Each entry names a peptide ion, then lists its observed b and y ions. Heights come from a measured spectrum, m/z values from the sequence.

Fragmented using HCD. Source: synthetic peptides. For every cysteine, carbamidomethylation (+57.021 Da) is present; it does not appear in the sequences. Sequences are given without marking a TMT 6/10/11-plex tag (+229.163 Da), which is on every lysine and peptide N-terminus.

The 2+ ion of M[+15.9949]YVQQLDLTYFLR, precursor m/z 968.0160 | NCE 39
175.119 66 y1
288.203 11 y2
377.206 27 b1
435.271 11 y3
540.269 18 b2
598.335 11 y4
639.337 14 b3
699.382 9 y5
767.396 9 b4
812.466 100 y6
895.455 7 b5
927.493 23 y7
1040.578 11 y8
1123.566 5 b7
1168.636 11 y9
1296.695 16 y10
1395.763 9 y11
1558.826 9 y12

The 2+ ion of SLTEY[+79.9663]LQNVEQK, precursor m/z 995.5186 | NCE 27
317.202 51 b1
376.276 94 y1
430.286 91 b2
504.334 94 y2
531.334 56 b3
633.377 100 y3
660.377 56 b4
732.445 34 y4
846.488 50 y5
903.406 30 b5
974.547 64 y6
1016.490 37 b6
1087.631 28 y7
1144.549 34 b7
1258.592 18 b8
1330.661 27 y8
1357.660 30 b9
1459.703 13 y9
1486.703 27 b10
1560.751 31 y10
1614.761 9 b11

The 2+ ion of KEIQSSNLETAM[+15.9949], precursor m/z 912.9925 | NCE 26
166.053 14 y1
237.090 12 y2
338.138 13 y3
467.181 4 y4
566.342 3 b6^2
580.265 3 y5
587.428 4 b1
623.364 22 b7^2
679.906 36 b8^2
694.308 2 y6
716.471 6 b2
744.427 100 b9^2
794.951 97 b10^2
829.555 9 b3
830.470 98 b11^2
868.372 3 y8
957.613 11 b4
1044.645 5 b5
1131.677 7 b6
1245.720 14 b7
1358.804 17 b8
1487.847 35 b9
1588.895 8 b10
1659.932 3 b11

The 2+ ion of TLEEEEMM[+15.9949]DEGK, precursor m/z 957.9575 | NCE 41
331.218 100 b1
376.276 39 y1
433.297 72 y2
444.302 51 b2
562.340 71 y3
573.345 75 b3
677.367 25 y4
702.387 61 b4
831.430 61 b5
960.472 53 b6
1091.513 7 b7

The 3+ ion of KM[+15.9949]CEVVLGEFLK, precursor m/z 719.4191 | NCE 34
294.218 3 b1^2
376.276 57 y1
468.292 5 y6^2
489.360 42 y2
512.272 50 b4^2
561.806 64 b5^2
587.428 3 b1
611.340 97 b6^2
636.428 44 y3
667.882 68 b7^2
696.393 26 b8^2
760.914 36 b9^2
765.471 19 y4
822.492 100 y5
834.449 16 b10^2
890.991 6 b11^2
935.576 48 y6
1034.645 16 y7
1122.605 2 b5
1133.713 6 y8

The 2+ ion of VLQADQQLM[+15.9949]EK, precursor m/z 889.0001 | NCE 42
329.239 100 b1
376.276 40 y1
442.323 53 b2
505.318 20 y2
570.381 39 b3
641.418 13 b4
652.354 1 y3
756.445 42 b5
765.438 2 y4
884.504 15 b6
1012.562 14 b7
1125.646 5 b8

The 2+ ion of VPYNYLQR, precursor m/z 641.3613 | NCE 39
175.119 38 y1
303.178 6 y2
329.239 73 b1
416.262 3 y3
579.325 5 y4
589.355 6 b3
693.368 5 y5
703.398 22 b4
856.431 6 y6
866.461 18 b5
953.484 100 y7
979.545 5 b6

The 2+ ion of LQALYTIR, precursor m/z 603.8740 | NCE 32
175.119 100 y1
288.203 10 y2
343.254 58 b1
471.313 20 b2
542.350 30 b3
655.434 67 b4
665.398 10 y5
736.435 25 y6
818.497 52 b5
864.494 61 y7
919.545 70 b6
1032.629 23 b7

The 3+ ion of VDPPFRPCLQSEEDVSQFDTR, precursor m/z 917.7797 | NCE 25
175.119 2 y1
276.167 44 y2
329.239 5 b1
444.266 100 b2
471.274 2 b6^2
753.353 1 y6
828.424 2 b12^2
852.421 9 y7
892.946 1 b13^2
950.459 8 b14^2
967.448 1 y8
999.993 1 b15^2
1096.491 1 y9
1154.537 56 y19^2
1212.050 1 y20^2
1238.586 11 b19^2

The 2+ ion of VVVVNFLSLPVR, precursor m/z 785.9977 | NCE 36
175.119 56 y1
329.239 100 b1
371.240 27 y3
428.307 72 b2
527.375 60 b3
571.356 13 y5
626.444 35 b4
684.440 9 y6
740.487 45 b5
831.509 12 y7
887.555 31 b6
945.552 27 y8
1000.639 13 b7
1044.620 31 y9
1087.671 15 b8
1143.688 44 y10
1242.757 58 y11

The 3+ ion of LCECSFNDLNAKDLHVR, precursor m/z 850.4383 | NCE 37
175.119 74 y1
274.187 16 y2
343.254 51 b1
411.246 16 y3
503.285 33 b2
524.330 100 y4
534.330 6 y7^2
591.351 3 y8^2
632.328 34 b3
639.357 14 y5
647.893 11 y9^2
792.358 25 b4
879.390 23 b5
996.615 4 y6
1013.492 9 b13^2
1026.459 7 b6
1067.652 5 y7
1181.695 5 y8
1255.528 24 b8
1294.779 7 y9
1368.613 3 b9
1482.656 4 b10
1523.849 3 y11

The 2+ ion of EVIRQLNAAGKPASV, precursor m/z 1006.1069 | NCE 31
820.006 100 b11^2
827.004 17 y14^2
904.051 17 b13^2
947.567 17 b14^2

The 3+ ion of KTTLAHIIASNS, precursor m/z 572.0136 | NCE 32
220.093 4 y2
307.125 2 y3
378.162 1 y4
487.326 36 b5^2
555.855 100 b6^2
612.397 22 b7^2
668.939 6 b8^2
704.458 2 b9^2
973.645 3 b5